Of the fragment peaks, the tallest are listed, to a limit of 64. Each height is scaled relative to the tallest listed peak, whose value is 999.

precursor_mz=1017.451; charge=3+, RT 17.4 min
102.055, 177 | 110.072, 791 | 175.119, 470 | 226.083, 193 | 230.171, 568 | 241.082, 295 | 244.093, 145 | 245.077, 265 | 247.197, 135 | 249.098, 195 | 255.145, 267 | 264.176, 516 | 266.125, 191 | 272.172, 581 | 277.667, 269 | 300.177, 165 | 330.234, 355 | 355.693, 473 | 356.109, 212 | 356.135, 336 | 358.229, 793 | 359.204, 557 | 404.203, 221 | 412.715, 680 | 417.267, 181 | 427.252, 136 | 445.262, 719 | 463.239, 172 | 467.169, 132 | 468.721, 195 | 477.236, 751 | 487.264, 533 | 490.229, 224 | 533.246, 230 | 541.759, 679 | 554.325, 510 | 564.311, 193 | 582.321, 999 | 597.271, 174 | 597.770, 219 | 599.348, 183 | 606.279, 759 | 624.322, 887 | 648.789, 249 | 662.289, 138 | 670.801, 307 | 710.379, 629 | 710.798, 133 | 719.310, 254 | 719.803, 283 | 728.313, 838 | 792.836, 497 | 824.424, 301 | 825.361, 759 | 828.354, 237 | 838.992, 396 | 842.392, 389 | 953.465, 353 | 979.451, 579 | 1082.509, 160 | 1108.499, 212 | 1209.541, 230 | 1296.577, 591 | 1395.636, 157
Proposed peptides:
1) [TMT6plex]-QSHQNEEEEDEAVSTEHW[Dioxidation]HQSPR (good, 90%)
Modifications: a TMT 6/10/11-plex tag on the N-terminus and dioxidation on W18 | Calculated monoisotopic mass: 3049.3237 Da | Intensity explained: 89% | Backbone bonds with an ion: 22 of 22 | Source protein: Histidine-rich calcium-binding protein (Hrc, Q9WVE4) | Position in protein: 389-411 | Order not shown by the fragments: none
Annotation:
Imm-E 102.055
Imm-H 110.072
y1 175.119
NE-H2O internal 226.083
tag ion 230.171
NE internal 244.093
ED internal 245.077
y2-NH3 255.145
HQ internal 266.125
y2 272.172
a1 330.234
b4 2+ 355.693
HW[Dioxidation] internal 356.135
b1 358.229
y3 359.204
b5-NH3 2+ 404.203
b5 2+ 412.715
a2 417.267
b2-H2O 427.252
b2 445.262
b6-NH3 2+ 468.721
b6 2+ 477.236
y4 487.264
y7 2+ 490.229
b7-NH3 2+ 533.246
b7 2+ 541.759
a3 554.325
b3-H2O 564.311
b3 582.321
b8-H2O 2+ 597.271
b8-NH3 2+ 597.770
b8 2+ 606.279
y5 624.322
y10 2+ 648.789
b9-NH3 2+ 662.289
b9 2+ 670.801
b4 710.379
b10-H2O 2+ 719.310
b10-NH3 2+ 719.803
b10 2+ 728.313
b11 2+ 792.836
b5 824.424
y6-NH3 825.361
b12 2+ 828.354
y6 842.392
b6 953.465
y7 979.451
b7 1082.509
y8 1108.499
y9 1209.541
y10 1296.577
y11 1395.636

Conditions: Organism: Mus musculus. Experimental condition: strain: C57BL/6 background; material: tibialis anterior muscle; health: mixed: healthy and Duchenne muscular dystrophy models; time: 80 weeks of age; multiplexed genotypes: wild type, mdx, mdx52 (3 mice each); fraction: IEF fraction 62. The protease used was trypsin. MS/MS on Q Exactive, fragmentation by HCD.